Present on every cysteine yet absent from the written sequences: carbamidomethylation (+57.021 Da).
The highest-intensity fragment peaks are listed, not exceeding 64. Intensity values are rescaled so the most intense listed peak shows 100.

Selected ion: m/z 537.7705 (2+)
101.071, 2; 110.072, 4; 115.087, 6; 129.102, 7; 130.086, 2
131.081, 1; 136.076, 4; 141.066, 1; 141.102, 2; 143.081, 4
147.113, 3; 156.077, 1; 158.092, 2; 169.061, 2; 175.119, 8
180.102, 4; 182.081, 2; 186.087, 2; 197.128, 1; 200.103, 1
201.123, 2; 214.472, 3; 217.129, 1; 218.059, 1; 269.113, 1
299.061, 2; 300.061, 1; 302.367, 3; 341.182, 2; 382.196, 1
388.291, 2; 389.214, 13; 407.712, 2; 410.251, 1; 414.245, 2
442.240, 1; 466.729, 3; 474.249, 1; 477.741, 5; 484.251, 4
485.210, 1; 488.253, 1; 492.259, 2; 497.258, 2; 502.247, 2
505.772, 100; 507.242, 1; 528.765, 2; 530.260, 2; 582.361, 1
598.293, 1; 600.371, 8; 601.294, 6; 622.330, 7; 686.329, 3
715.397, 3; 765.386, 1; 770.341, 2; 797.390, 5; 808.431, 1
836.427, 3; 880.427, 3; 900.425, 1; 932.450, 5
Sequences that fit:
- AAGCDPDKLK: 90%
PTMs: only the fixed ones | Elemental formula: C44H75N13O16S | Monoisotopic mass: 1073.5175 Da | Precursor mass error: +8.3 ppm | Matched intensity: 18% | Bond coverage: 7 of 9 | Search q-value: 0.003 | Observed mass: 1073.526 Da | Order taken from the database: P6-D7, K8-L9
Fragment annotation: 115.087 = a(2), 129.102 = y(1)-H2O, 130.086 = y(1)-NH3, 143.081 = b(2), 147.113 = y(1), 200.103 = b(3), 388.291 = y(3), 466.729 = y(8) 2+, 502.247 = y(9) 2+, 528.765 = prec-H2O 2+, 582.361 = y(5)-H2O, 600.371 = y(5), 715.397 = y(6), 932.450 = y(8)

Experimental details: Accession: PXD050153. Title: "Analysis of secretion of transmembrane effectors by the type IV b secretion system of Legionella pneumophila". The sample is from Legionella pneumophila. Peptides were generated by digestion with trypsin. These are HCD spectra acquired on Q Exactive.